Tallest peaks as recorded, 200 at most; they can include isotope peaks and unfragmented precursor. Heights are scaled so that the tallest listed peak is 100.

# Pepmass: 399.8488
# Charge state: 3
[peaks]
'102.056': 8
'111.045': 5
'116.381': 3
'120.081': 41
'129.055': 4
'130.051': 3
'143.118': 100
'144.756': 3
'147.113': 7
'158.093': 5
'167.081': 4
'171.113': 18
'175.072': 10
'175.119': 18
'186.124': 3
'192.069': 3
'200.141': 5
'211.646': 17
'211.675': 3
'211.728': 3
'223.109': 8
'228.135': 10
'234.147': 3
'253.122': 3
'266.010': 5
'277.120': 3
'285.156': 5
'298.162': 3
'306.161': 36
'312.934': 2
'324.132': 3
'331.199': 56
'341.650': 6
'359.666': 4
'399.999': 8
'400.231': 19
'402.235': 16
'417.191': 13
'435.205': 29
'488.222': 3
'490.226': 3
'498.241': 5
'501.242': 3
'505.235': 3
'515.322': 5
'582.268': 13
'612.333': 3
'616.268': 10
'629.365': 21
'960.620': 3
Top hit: DSREQFEMR, very high, 99%
PTMs: none; Formula: C48H76N16O18S; Intensity explained: 34%; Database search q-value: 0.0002; Species: Bacillus subtilis; Precursor neutral mass: 1196.525 Da; Order not fixed by the main ion series: D1-S2, R3-Q5
Peak assignments:
- imm E, 102.06
- imm F, 120.08
- y1-NH3, 158.09
- a2, 175.07
- y1, 175.12
- y2, 306.16
- y3-H2O, 417.19
- y3, 435.21
- y7 2+, 498.24
- int(SREQ), 501.24
- y4, 582.27
- b5, 616.27

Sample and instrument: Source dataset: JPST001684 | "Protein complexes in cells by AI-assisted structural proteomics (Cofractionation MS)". Sample from Bacillus subtilis subsp. subtilis str. 168. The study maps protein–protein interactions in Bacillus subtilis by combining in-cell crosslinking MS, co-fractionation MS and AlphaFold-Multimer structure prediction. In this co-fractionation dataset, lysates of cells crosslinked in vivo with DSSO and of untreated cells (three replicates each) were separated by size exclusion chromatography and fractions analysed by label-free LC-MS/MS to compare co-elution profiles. B. subtilis 168 cells crosslinked in cell with DSSO or untreated, lysed, native size-exclusion co-fractionation, trypsin digestion, C18 cleanup; label-free LC-MS/MS on Q Exactive HF with Ultimate 3000, 90 min gradient; MaxQuant peak lists. Experimental condition: strain: 168. Cleaved with trypsin.